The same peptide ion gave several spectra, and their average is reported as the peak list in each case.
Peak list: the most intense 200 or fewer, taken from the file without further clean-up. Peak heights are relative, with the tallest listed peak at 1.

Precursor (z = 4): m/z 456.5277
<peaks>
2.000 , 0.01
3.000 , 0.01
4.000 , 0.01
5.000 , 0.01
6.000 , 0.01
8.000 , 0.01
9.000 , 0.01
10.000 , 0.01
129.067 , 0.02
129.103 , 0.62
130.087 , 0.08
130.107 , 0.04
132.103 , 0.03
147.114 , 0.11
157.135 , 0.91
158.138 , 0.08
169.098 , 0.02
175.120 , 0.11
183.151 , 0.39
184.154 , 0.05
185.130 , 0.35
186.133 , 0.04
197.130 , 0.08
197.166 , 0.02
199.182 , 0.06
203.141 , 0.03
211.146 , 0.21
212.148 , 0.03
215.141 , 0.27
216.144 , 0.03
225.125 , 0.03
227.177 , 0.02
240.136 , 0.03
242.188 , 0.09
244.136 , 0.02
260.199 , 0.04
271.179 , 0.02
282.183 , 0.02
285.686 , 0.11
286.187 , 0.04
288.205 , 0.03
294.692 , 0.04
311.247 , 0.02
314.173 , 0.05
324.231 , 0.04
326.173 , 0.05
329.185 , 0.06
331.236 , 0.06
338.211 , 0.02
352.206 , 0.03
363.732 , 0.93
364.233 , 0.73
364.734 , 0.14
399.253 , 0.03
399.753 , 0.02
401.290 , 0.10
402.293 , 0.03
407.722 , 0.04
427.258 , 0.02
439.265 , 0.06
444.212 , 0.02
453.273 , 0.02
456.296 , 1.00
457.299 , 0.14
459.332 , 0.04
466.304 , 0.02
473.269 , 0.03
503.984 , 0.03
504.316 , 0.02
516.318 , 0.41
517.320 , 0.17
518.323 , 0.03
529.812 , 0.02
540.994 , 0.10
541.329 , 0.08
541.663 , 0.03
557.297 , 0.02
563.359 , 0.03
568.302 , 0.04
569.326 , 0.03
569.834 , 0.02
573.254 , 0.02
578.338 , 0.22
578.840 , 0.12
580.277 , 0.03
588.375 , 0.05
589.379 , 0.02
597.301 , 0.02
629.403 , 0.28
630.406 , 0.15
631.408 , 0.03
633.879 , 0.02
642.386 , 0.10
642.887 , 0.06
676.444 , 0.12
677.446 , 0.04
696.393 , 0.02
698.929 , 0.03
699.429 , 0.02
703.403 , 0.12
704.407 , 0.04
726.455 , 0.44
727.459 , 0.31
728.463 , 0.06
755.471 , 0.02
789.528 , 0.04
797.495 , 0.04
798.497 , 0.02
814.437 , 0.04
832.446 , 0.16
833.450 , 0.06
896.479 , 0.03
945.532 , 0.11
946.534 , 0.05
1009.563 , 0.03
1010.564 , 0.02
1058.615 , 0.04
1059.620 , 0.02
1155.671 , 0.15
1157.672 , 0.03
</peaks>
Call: ALELLKPLLEDEKALK
Reliability: 99%
Alternative assignments: none
Molecular formula: C84H147N19O25 | Monoisotopic mass: 1822.0816 Da | Intensity explained: 38% | Species: Escherichia coli | Order taken from the database: A1-L2
Fragment ions: y1-H2O at 129.103, y1-NH3 at 130.087, y1-H2O M+1 at 130.107, y1 at 147.114, a2 at 157.135, a2 M+1 at 158.138, b2 at 185.130, b2 M+1 at 186.133, y2-H2O at 242.188, y2 at 260.199, y5-H2O++ at 285.686, y5-H2O++ M+1 at 286.187, y5++ at 294.692, b3 at 314.173, int(PLL) at 324.231, int(EKA) at 329.185, y3 at 331.236, y6++ at 352.206, y7-H2O++ at 407.722, b4 at 427.258, int(DEKA) at 444.212, int(PLLE) at 453.273, y4 at 459.332, y8++ at 473.269, y13+++ at 503.984, y13+++ M+1 at 504.316, y9++ at 529.812, int(PLLED) at 568.302, y10++ at 578.338, y10++ M+1 at 578.840, y5 at 588.375, y5 M+1 at 589.379, y11-NH3++ at 633.879, y11++ at 642.386, y11++ M+1 at 642.887, y12++ at 698.929, y12++ M+1 at 699.429, y6 at 703.403, y6 M+1 at 704.407, y13++ at 755.471, y7-H2O at 814.437, y7 at 832.446, y7 M+1 at 833.450, y8 at 945.532, y8 M+1 at 946.534, y9 at 1058.615, y9 M+1 at 1059.620, y10 at 1155.671

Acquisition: Sample origin: Escherichia coli. Fragmentation by HCD.